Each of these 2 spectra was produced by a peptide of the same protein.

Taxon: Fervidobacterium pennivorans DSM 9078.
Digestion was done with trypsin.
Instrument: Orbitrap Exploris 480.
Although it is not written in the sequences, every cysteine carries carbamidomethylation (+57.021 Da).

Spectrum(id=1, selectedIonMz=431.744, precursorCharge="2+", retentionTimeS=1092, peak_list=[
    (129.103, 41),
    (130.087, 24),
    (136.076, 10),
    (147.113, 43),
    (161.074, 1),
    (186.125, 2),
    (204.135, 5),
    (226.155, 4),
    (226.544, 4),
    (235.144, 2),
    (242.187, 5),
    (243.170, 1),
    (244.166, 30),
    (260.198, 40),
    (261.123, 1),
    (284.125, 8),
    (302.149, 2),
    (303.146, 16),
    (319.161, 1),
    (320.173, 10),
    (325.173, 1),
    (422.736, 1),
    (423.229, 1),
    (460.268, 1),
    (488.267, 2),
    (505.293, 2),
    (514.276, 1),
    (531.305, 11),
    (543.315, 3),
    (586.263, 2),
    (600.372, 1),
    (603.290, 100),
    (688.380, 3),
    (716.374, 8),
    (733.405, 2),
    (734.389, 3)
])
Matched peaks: 129.103 is y1-H2O, 130.087 is y1-NH3, 136.076 is Y immonium, 147.113 is y1, 242.187 is y2-H2O, 243.170 is y2-NH3, 260.198 is y2, 284.125 is int PAD, 302.149 is b5 2+, 303.146 is b2-NH3, 320.173 is b2, 422.736 is precursor-H2O 2+, 423.229 is precursor-NH3 2+, 460.268 is a4, 488.267 is b4, 543.315 is y5, 586.263 is b5-NH3, 603.290 is b5, 688.380 is a6, 716.374 is b6
Proposed peptide: YRPADLK
Probability correct: 90%
Other possibilities: none close

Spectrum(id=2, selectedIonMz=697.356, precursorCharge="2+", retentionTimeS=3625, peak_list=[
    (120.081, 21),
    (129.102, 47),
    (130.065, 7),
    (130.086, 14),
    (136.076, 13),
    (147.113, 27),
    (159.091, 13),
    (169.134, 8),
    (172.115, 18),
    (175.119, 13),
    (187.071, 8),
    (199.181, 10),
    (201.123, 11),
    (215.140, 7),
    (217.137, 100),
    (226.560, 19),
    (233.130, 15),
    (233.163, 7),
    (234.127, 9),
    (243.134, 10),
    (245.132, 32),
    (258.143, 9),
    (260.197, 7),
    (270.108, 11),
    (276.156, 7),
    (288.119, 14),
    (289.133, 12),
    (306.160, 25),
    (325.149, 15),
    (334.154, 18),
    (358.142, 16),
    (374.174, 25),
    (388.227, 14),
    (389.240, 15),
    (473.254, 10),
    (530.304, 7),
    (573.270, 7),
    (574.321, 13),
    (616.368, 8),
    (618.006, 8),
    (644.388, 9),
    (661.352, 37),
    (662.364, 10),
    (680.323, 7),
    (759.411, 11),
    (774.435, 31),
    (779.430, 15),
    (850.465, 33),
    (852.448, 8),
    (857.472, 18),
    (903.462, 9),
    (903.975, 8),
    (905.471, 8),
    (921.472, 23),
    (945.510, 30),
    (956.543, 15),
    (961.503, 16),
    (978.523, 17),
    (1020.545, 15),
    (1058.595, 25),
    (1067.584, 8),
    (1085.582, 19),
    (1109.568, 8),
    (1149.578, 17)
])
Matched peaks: 129.102 is y1-H2O, 130.086 is y1-NH3, 147.113 is y1, 217.137 is a2, 245.132 is b2, 258.143 is int ISG, 260.197 is y2, 374.174 is b3, 574.321 is y5, 661.352 is y6, 774.435 is y7, 857.472 is y8-CH4SO, 903.462 is y8-H2O, 921.472 is y8, 956.543 is y9-CH4SO, 1020.545 is y9, 1085.582 is y10-CH4SO, 1149.578 is y10
Proposed peptide: MIEVM(+15.99)ISGEQIK
Probability correct: 99%
Other possibilities: none close

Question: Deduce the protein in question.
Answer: Hypoxanthine phosphoribosyltransferase (Ferpe_2046, H9UF00).

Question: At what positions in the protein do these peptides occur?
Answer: MIEVMISGEQIK (1-12), YRPADLK (114-120).

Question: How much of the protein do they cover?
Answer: Coverage 11% (19/173 residues).